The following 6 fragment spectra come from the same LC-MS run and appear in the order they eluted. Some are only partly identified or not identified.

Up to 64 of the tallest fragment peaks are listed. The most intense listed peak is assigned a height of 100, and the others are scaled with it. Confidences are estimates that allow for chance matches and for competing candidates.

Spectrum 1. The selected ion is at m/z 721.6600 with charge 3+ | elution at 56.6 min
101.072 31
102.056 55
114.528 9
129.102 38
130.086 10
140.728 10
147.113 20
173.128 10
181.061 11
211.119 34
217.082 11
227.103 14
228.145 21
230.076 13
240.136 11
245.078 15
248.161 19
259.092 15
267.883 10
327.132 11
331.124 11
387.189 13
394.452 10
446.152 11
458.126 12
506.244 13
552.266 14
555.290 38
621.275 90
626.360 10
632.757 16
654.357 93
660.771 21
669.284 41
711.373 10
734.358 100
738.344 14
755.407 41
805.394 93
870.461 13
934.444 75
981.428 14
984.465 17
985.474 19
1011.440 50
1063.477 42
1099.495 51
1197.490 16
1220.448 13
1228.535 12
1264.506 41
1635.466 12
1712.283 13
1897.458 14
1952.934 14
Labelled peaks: 147.113 is y1, 248.161 is y2, 506.244 is y4, 621.275 is y5, 734.358 is y6, 805.394 is y7, 934.444 is y8, 1063.477 is y9, 228.145 is b2, 555.290 is b5, 654.357 is b6, 755.407 is b7, 984.465 is b9, 1099.495 is b10, 1228.535 is b11, 129.102 is y1-H2O, 130.086 is y1-NH3, 211.119 is b2-NH3, 626.360 is a6, 217.082 is internal-DE-CO, 227.103 is internal-PE, 230.076 is internal-ND, 245.078 is internal-DE, 259.092 is internal-EE, 331.124 is internal-TND, 446.152 is internal-TNDD, 102.056 is immonium E, 985.474 is b9 iso1
Proposed sequence: ARPETVTNDDEEALDEETK picked at isotope +1, 90%
Formula: C87H140N24O40
Protein match: RNA-binding protein 25 (RBM25, P49756)
Residues whose order the peaks leave open: A1-R2, P3-T5, N8-D9

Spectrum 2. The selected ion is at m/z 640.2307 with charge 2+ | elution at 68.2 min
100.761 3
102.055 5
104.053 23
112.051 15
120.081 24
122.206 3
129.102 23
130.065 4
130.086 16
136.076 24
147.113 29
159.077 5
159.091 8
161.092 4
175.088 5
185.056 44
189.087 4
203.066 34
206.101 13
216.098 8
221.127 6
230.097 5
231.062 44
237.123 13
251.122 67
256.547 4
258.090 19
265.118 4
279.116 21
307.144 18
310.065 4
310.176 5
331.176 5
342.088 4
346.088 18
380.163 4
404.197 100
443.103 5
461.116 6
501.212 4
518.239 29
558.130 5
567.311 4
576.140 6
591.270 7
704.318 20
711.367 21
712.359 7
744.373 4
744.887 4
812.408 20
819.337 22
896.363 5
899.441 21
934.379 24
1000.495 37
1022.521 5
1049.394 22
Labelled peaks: 147.113 is y1, 307.144 is y2, 404.197 is y3, 518.239 is y4, 704.318 is y5, 819.337 is y6, 934.379 is y7, 1049.394 is y8, 231.062 is b2, 346.088 is b3, 461.116 is b4, 576.140 is b5, 129.102 is y1-H2O, 130.086 is y1-NH3, 501.212 is y4-NH3, 443.103 is b4-H2O, 558.130 is b5-H2O, 203.066 is a2, 230.097 is internal-PC(cam)-CO, 258.090 is internal-PC(cam), 159.091 is immonium W
Proposed sequence: DDDDDWNPC(cam)K, 99%
Formula: C51H70N14O23S
Protein match: Importin subunit beta-1 (KPNB1, Q14974)
Residues whose order the peaks leave open: none

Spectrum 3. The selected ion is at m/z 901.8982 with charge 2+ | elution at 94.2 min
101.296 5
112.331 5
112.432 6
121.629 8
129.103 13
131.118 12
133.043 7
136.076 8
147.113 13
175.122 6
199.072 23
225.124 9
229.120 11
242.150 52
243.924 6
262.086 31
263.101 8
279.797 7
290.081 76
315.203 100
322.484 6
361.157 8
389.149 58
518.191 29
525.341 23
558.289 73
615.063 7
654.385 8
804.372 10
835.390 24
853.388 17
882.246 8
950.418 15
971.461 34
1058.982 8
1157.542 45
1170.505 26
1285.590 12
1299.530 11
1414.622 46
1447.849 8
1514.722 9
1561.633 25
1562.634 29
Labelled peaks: 147.113 is y1, 315.203 is y3, 525.341 is y5, 654.385 is y6, 971.461 is y9, 1157.542 is y10, 1285.590 is y11, 290.081 is b2, 389.149 is b3, 518.191 is b4, 129.103 is y1-H2O, 133.043 is a1, 262.086 is a2, 361.157 is a3, 229.120 is internal-EV
Proposed sequence: C(cam)EVEQWDSDEPIPAK, 99%
Formula: C77H115N19O29S
Protein match: Glyoxylate reductase/hydroxypyruvate reductase (GRHPR, Q9UBQ7)
Residues whose order the peaks leave open: C1-E2, D7-D9, P11-I12, P13-A14

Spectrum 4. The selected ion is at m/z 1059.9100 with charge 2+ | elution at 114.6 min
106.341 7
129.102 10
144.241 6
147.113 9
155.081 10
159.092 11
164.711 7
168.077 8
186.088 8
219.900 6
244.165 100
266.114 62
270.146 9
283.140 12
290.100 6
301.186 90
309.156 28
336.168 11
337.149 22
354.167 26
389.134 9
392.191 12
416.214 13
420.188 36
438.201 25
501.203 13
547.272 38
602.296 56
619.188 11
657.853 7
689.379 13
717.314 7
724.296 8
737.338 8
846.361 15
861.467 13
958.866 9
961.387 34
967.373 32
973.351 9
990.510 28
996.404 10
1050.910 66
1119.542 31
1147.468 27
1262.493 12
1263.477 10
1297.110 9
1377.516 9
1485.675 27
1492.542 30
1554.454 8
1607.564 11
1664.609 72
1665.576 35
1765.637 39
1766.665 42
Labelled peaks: 147.113 is y1, 244.165 is y2, 301.186 is y3, 416.214 is y4, 602.296 is y5, 717.314 is y6, 846.361 is y7, 961.387 is y8, 1147.468 is y9, 1262.493 is y10, 1377.516 is y11, 1492.542 is y12, 1607.564 is y13, 1664.609 is y14, 1765.637 is y15, 967.373 is y17(2+), 186.088 is b2, 283.140 is b3, 129.102 is y1-H2O, 958.866 is y17-NH3(2+), 168.077 is b2-H2O, 266.114 is b3-NH3, 336.168 is b4-H2O, 337.149 is b4-NH3, 438.201 is b5-NH3, 724.296 is b8-H2O, 1050.910 is precursor-H2O(2+), 155.081 is internal-GP, 270.146 is internal-PAT, 159.092 is immonium W
Proposed sequence: QGPATGDDDDWDEDWDGPK, 99%
Formula: C89H119N23O38
Protein match: Sorting nexin-9 (SNX9, Q9Y5X1)
Residues whose order the peaks leave open: Q1-G2

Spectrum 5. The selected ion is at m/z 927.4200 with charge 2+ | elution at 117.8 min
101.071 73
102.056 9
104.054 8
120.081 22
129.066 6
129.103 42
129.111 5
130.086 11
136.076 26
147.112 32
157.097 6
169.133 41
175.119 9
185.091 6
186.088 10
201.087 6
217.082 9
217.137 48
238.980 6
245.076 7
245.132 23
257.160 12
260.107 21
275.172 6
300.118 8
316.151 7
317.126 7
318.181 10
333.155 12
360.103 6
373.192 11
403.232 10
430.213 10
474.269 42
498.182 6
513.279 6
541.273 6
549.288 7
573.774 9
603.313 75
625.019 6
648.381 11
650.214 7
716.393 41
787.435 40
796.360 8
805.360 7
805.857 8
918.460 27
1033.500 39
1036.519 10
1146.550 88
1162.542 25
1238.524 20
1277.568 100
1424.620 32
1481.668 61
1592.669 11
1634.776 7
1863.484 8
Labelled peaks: 147.112 is y1, 275.172 is y2, 403.232 is y3, 474.269 is y4, 603.313 is y5, 716.393 is y6, 787.435 is y7, 918.460 is y8, 1033.500 is y9, 1162.542 is y10, 1277.568 is y11, 1424.620 is y12, 1481.668 is y13, 805.360 is y14(2+), 245.132 is b2, 373.192 is b3, 430.213 is b4, 129.103 is y1-H2O, 130.086 is y1-NH3, 257.160 is y2-H2O, 1592.669 is y14-NH3, 796.360 is y14-H2O(2+), 217.137 is a2, 186.088 is internal-QG, 201.087 is internal-EA, 217.082 is internal-N(deam)E-CO, 245.076 is internal-N(deam)E, 260.107 is internal-MQ, 317.126 is internal-MQG, 333.155 is internal-QGF, 360.103 is internal-N(deam)ED, 101.071 is immonium Q, 102.056 is immonium E, 104.054 is immonium M, 120.081 is immonium F, 805.857 is y14(2+) iso1
Proposed sequence: LMQGFN(deam)EDMAIEAQQK, 90%
Formula: C78H124N20O28S2
Residues whose order the peaks leave open: L1-M2

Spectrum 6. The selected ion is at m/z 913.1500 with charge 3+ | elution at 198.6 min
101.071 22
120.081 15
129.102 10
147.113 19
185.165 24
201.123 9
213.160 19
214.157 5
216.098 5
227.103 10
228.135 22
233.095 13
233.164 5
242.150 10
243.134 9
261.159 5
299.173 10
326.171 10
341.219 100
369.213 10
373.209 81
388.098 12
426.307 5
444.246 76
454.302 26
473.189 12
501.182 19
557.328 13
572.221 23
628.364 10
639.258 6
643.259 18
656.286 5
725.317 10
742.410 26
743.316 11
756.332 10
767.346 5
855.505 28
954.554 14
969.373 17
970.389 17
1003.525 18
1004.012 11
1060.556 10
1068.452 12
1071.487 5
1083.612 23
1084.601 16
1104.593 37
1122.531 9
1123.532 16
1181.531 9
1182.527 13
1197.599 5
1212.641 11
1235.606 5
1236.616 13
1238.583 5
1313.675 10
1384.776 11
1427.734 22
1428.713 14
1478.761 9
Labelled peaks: 147.113 is y1, 373.209 is y3, 444.246 is y4, 557.328 is y5, 628.364 is y6, 742.410 is y7, 855.505 is y8, 954.554 is y9, 1083.612 is y10, 1212.641 is y11, 1313.675 is y12, 1427.734 is y13, 213.160 is b2, 341.219 is b3, 454.302 is b4, 129.102 is y1-H2O, 185.165 is a2, 426.307 is a4, 201.123 is internal-SI, 214.157 is internal-QL-CO, 216.098 is internal-NT, 227.103 is internal-PE, 228.135 is internal-VQ, 242.150 is internal-QL, 299.173 is internal-INA, 326.171 is internal-PLD, 656.286 is internal-PLDSEN, 101.071 is immonium Q
Proposed sequence: LVQLPLDSENSINTEEVINAIAPEK picked at isotope +1, 80% or LVQLPLDSEN(deam)SINTEEVINAIAPEK, 5%
Protein match: C-1-tetrahydrofolate synthase, cytoplasmic (MTHFD1, P11586)

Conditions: The sample originates from Homo sapiens. Fragmented by HCD.